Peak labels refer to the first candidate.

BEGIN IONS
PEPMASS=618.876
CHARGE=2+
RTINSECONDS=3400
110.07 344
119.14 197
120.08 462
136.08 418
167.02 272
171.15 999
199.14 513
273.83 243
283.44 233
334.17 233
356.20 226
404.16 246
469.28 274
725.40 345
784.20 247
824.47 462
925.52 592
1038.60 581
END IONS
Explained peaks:
y3 +SNK(+8)	356.20
y4 +L	469.28
y6 +QQ	725.40
y7 +V	824.47
y8 +T	925.52
y9 +I	1038.60
b2 +VV	199.14
a2	171.15
Possible peptides: {"VVITVQQLSNK(+8)": "99%"}
Formula: C48[13C]6H97N13[15N]2O17
Explained intensity: 58%
Cleavages seen: 6 of 10
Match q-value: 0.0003
Protein match: Rab GTPase-activating protein 1-like (RABGAP1L, Q5R372)
Location: 313-323
Order taken from the database: S9-K11

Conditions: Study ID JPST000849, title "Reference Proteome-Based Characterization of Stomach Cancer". The sample analysed here came from Homo sapiens. Recorded for this sample: strain: SNU-1; material: cells; health: stomach cancer; fraction: fraction 7. Digestion protease: trypsin. Recorded with HCD fragmentation (instrument: Q Exactive).